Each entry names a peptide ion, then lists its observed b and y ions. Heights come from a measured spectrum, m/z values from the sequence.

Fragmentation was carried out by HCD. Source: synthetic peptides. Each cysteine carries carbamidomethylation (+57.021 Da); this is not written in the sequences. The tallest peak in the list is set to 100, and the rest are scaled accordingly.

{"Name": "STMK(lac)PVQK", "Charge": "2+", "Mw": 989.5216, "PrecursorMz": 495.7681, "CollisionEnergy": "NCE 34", "peak_mz": [147.113, 189.087, 275.171, 320.127, 336.208, 374.240, 401.728, 452.252, 471.293, 520.244, 671.409, 716.365, 802.449, 903.497], "I": [13, 19, 18, 1, 3, 6, 8, 3, 100, 2, 44, 1, 32, 2], "label": ["y1", "b2", "y2", "b3", "y5++", "y3", "y6++", "y7++", "y4", "b4", "y5", "b6", "y6", "y7"]}

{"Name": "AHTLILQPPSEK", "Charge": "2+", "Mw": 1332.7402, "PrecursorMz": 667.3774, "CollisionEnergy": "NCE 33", "peak_mz": [147.113, 209.103, 276.155, 310.151, 363.187, 423.235, 460.240, 536.319, 557.293, 631.859, 649.403, 685.352, 777.462, 798.436, 911.520, 1024.604, 1125.651], "I": [5, 67, 2, 21, 4, 7, 10, 9, 100, 3, 5, 4, 3, 11, 12, 11, 20], "label": ["y1", "b2", "y2", "b3", "y3", "b4", "y4", "b5", "y5", "y11++", "b6", "y6", "b7", "y7", "y8", "y9", "y10"]}

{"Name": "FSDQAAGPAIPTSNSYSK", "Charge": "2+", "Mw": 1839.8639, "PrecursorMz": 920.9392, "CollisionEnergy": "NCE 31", "peak_mz": [147.113, 234.145, 235.108, 350.135, 478.193, 549.230, 598.283, 620.267, 685.315, 774.342, 786.363, 847.405, 883.416, 958.463, 996.500, 1067.537, 1164.589, 1221.611, 1292.648, 1363.685], "I": [49, 12, 24, 6, 8, 14, 10, 10, 9, 9, 4, 3, 100, 5, 4, 2, 17, 14, 12, 1], "label": ["y1", "y2", "b2", "b3", "b4", "b5", "y5", "b6", "y6", "b8", "y7", "y17++", "y8", "b10", "y9", "y10", "y11", "y12", "y13", "y14"]}

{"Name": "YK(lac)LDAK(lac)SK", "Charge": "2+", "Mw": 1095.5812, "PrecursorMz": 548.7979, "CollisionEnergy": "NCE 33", "peak_mz": [147.113, 234.145, 364.187, 434.261, 477.271, 505.298, 592.298, 620.325, 733.409, 933.525, 950.483], "I": [100, 6, 8, 6, 3, 7, 3, 7, 17, 7, 3], "label": ["y1", "y2", "b2", "y3", "b3", "y4", "b4", "y5", "y6", "y7", "b7"]}

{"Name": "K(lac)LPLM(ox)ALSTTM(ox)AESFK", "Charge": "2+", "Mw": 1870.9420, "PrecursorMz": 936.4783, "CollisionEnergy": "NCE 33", "peak_mz": [147.113, 294.181, 314.207, 381.213, 411.260, 510.256, 581.293, 728.328, 742.417, 779.878, 829.376, 930.424, 1017.456, 1130.540, 1201.577, 1348.612, 1558.749], "I": [25, 25, 22, 31, 13, 15, 18, 9, 10, 42, 21, 21, 100, 36, 70, 29, 29], "label": ["y1", "y2", "b2", "y3", "b3", "y4", "y5", "y6", "b6", "y14++", "y7", "y8", "y9", "y10", "y11", "y12", "y14"]}

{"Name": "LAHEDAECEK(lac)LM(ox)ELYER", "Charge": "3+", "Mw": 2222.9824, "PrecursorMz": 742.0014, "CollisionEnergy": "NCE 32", "peak_mz": [175.119, 185.128, 226.119, 304.162, 322.187, 383.672, 428.697, 451.230, 467.225, 566.257, 580.309, 585.297, 637.294, 649.818, 684.809, 709.352, 729.834, 766.337, 822.848, 856.387, 969.471, 1169.587, 1298.630, 1458.660], "I": [100, 1, 5, 23, 8, 11, 1, 9, 33, 6, 19, 4, 13, 4, 2, 54, 7, 11, 5, 70, 17, 3, 13, 1], "label": ["y1", "b2", "b4++", "y2", "b3", "b7++", "y6++", "b4", "y3", "b5", "y4", "y8++", "b6", "y9++", "b11++", "y5", "y10++", "b7", "b13++", "y6", "y7", "y8", "y9", "y10"]}

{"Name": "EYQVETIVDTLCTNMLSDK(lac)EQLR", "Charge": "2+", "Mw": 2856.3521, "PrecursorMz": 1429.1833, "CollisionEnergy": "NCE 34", "peak_mz": [175.119, 421.172, 745.420, 947.479, 1406.694], "I": [100, 76, 50, 64, 62], "label": ["y1", "b3", "y5", "y7", "y11"]}